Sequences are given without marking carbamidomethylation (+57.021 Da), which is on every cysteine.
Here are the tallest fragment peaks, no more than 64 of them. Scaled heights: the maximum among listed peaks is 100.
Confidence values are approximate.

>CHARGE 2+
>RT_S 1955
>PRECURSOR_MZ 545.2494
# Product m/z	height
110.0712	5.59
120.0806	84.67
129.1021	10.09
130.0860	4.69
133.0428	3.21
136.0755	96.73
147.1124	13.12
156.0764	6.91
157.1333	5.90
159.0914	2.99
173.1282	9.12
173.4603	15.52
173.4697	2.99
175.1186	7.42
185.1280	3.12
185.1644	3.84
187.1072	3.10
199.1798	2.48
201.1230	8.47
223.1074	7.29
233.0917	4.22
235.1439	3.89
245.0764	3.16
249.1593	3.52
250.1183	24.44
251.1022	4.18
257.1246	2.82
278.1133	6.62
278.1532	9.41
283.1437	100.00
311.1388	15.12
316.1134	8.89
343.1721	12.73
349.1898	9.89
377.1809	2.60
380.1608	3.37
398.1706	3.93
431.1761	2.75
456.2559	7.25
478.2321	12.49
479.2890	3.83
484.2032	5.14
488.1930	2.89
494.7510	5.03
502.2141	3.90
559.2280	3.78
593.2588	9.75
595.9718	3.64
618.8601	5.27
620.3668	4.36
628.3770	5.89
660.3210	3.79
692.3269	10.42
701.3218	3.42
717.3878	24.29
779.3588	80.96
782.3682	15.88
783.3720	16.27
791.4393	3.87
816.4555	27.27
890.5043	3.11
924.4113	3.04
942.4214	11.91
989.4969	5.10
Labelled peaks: a2+ = 283.1437, Y immonium = 136.0755, F immonium = 120.0806, y7+ = 779.3588, b2+ = 311.1388, y1+ = 147.1124, y4+ = 478.2321, y8+ = 942.4214, y6+ = 692.3269, y1-H2O+ = 129.1021, y3+ = 349.1898, y5+ = 593.2588, y2+ = 278.1532, int. DEA = 316.1134, int. YS-CO = 223.1074, y1-NH3+ = 130.0860, int. YS-H2O = 233.0917, int. YS = 251.1022, b3+ = 398.1706, b3-H2O+ = 380.1608, int. DE = 245.0764, int. SV = 187.1072, y8-H2O+ = 924.4113, int. SVDE = 431.1761
Sequence: FYSVDEAMK, probability 99%
Modified residues: none; Monoisotopic mass: 1088.4848 Da; Bonds covered: 8 of 8; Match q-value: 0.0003; Residues the ladder does not order: none

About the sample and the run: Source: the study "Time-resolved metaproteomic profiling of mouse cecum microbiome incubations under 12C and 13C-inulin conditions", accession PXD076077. Digestion enzyme: trypsin. For these measurements the instrument was Orbitrap Fusion and fragmentation was done by HCD.